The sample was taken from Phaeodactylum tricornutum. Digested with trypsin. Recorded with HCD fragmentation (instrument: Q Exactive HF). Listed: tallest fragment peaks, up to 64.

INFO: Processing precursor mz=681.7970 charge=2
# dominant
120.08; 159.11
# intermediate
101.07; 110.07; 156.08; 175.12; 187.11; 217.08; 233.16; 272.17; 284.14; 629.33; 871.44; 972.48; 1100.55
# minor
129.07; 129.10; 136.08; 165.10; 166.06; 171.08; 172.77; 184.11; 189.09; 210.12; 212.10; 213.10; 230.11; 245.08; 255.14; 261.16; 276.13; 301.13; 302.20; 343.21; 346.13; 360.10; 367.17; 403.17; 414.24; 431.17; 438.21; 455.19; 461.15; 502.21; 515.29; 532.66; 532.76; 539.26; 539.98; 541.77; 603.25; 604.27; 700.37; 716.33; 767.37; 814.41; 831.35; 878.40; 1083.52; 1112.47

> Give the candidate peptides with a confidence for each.
SVTDEDLTAM[Oxidation]AGH (prob. 99%)

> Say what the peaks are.
y1 156.08, y2 213.10, y3 284.14, y4 431.17, y5 502.21, y6 603.25, y7 716.33, b2 187.11, y4-CH4SO 367.17, y5-CH4SO 438.21, y6-CH4SO 539.26, y8-CH4SO 767.37, a2 159.11, internal TDE 346.13, internal DED 360.10, internal TDED 461.15, H immonium 110.07

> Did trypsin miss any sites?
No missed sites.

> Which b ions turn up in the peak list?
b2.

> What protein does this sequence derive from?
Photosystem II extrinsic protein V (psbV, A0T0C6), residues 132 to 144.